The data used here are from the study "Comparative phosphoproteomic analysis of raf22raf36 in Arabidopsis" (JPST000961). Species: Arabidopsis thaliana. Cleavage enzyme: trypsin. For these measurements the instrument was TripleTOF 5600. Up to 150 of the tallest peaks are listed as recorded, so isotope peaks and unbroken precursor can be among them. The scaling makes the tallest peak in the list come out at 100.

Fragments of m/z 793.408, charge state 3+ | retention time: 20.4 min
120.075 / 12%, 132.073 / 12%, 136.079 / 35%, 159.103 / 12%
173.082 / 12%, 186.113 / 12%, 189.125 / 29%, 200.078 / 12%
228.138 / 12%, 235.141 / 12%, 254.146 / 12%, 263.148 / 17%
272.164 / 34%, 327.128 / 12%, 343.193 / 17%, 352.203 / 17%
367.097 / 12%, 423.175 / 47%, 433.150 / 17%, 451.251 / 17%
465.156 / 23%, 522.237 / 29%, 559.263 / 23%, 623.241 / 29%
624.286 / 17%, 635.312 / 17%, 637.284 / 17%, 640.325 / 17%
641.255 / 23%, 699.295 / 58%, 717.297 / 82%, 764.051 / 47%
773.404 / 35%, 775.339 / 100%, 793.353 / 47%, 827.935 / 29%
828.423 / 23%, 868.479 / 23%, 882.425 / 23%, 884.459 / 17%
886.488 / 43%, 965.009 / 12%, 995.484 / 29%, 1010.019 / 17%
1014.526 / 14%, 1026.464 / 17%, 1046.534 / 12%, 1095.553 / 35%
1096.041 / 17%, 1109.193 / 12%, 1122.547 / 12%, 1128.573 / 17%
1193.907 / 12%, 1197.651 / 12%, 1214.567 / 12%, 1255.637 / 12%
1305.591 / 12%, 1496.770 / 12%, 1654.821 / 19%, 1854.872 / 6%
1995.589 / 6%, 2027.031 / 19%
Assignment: TAVATDTILNQQGQNVIC[Carbamidomethyl]VYVA [high]
PTMs: carbamidomethylation on C18; Calculated mass: 2377.1948 Da; Explained intensity: 21%; Bond coverage: 11 of 21; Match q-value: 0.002; From protein: ATP synthase subunit alpha, chloroplastic (atpA, P56757); Position in protein: 177-198; Organism: Arabidopsis thaliana; Neutral mass: 2377.202 Da; Specificity: one end was not made by the enzyme
Peak labels: 189.125 [y2] | 254.146 [b3-H2O] | 272.164 [b3] | 343.193 [b4] | 451.251 [y4] | 559.263 [b6] | 773.404 [b8] | 868.479 [b9-H2O] | 886.488 [b9] | 1122.547 [y10] | 1128.573 [b11] | 1654.821 [b16] | 2027.031 [b19]